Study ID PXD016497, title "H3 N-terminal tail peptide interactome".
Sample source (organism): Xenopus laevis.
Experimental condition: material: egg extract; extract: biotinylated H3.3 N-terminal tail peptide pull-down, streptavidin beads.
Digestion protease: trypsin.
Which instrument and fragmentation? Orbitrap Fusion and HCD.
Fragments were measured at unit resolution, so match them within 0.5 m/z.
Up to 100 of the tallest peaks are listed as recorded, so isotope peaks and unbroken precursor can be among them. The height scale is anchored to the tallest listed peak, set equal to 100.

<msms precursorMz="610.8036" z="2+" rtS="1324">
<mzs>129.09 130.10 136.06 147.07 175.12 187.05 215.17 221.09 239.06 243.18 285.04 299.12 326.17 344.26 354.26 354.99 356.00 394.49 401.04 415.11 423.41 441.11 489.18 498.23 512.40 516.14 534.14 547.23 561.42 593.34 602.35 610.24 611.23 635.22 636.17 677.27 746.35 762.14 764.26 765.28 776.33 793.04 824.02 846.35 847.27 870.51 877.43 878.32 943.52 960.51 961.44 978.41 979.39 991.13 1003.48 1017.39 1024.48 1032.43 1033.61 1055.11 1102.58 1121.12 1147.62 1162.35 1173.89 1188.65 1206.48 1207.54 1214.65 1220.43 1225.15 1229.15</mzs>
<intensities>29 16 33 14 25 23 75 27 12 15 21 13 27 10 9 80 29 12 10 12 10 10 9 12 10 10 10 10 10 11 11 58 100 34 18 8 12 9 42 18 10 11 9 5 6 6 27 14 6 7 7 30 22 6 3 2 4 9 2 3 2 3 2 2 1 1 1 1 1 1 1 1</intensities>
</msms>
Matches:
1. EITLETQDSGK - 99%
Modified residues: none
Formula: C50H85N13O22
Matched intensity: 39%
Bond coverage: 7 of 10
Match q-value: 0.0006
Neutral mass: 1219.593 Da
Ions assigned: [(147.07, "y1"), (534.14, "y5"), (635.22, "y6"), (764.26, "y7"), (877.43, "y8"), (978.41, "y9"), (243.18, "b2"), (344.26, "b3"), (1017.39, "b9"), (129.09, "y1-H2O"), (187.05, "y2-NH3"), (746.35, "y7-H2O"), (960.51, "y9-H2O"), (961.44, "y9-NH3"), (326.17, "b3-H2O"), (215.17, "a2"), (636.17, "y6 M+1"), (765.28, "y7 M+1"), (878.32, "y8 M+1"), (979.39, "y9 M+1")]